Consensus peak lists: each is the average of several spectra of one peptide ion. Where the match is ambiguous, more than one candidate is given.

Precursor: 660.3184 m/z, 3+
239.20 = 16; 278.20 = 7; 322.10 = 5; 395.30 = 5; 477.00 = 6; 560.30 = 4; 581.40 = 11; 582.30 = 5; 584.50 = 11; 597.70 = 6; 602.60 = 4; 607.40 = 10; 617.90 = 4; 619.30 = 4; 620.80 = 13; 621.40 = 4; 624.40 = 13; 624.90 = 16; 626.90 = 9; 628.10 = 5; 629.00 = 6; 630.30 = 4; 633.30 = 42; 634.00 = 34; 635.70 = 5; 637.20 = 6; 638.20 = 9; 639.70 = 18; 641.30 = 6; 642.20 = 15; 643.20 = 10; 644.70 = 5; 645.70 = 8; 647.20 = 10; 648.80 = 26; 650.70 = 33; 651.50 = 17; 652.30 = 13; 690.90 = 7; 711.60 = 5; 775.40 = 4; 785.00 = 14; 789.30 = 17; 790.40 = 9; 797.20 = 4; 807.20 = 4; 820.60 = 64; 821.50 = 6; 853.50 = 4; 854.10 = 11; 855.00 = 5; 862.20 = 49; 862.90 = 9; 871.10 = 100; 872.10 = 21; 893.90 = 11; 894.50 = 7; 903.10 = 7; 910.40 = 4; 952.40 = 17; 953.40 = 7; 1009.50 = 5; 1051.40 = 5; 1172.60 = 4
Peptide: THTAFEQLVYHAYQDR
Chance of being right: 99%
Alternative assignments: none close
Protein match: ERO1-like protein 1 (ero11, O74401); Taxon: Schizosaccharomyces pombe
Ions assigned:
239.20 = 16 b2; 278.20 = 7 unassigned; 322.10 = 5 b3-H2O; 395.30 = 5 y6^2; 477.00 = 6 unassigned; 560.30 = 4 unassigned; 581.40 = 11 y4; 582.30 = 5 y4 M+1; 584.50 = 11 unassigned; 597.70 = 6 unassigned; 602.60 = 4 unassigned; 607.40 = 10 unassigned; 617.90 = 4 unassigned; 619.30 = 4 unassigned; 620.80 = 13 unassigned; 621.40 = 4 unassigned; 624.40 = 13 unassigned; 624.90 = 16 unassigned; 626.90 = 9 y15^3; 628.10 = 5 unassigned; 629.00 = 6 unassigned; 630.30 = 4 unassigned; 633.30 = 42 unassigned; 634.00 = 34 unassigned; 635.70 = 5 unassigned; 637.20 = 6 unassigned; 638.20 = 9 unassigned; 639.70 = 18 unassigned; 641.30 = 6 unassigned; 642.20 = 15 unassigned; 643.20 = 10 unassigned; 644.70 = 5 unassigned; 645.70 = 8 unassigned; 647.20 = 10 y10^2; 648.80 = 26 unassigned; 650.70 = 33 unassigned; 651.50 = 17 unassigned; 652.30 = 13 unassigned; 690.90 = 7 unassigned; 711.60 = 5 y11^2; 775.40 = 4 unassigned; 785.00 = 14 y12^2; 789.30 = 17 y6; 790.40 = 9 y6 M+1; 797.20 = 4 unassigned; 807.20 = 4 unassigned; 820.60 = 64 y13^2; 821.50 = 6 unassigned; 853.50 = 4 unassigned; 854.10 = 11 unassigned; 855.00 = 5 unassigned; 862.20 = 49 y14-H2O^2; 862.90 = 9 unassigned; 871.10 = 100 y14^2; 872.10 = 21 unassigned; 893.90 = 11 b15-H2O^2; 894.50 = 7 unassigned; 903.10 = 7 b15^2; 910.40 = 4 b8-H2O; 952.40 = 17 y7; 953.40 = 7 y7 M+1; 1009.50 = 5 b9-H2O; 1051.40 = 5 y8; 1172.60 = 4 b10-H2O

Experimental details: Taxon: Schizosaccharomyces pombe. The fragments were produced by CID. Low-resolution MS/MS; allow 0.5 m/z on fragment masses.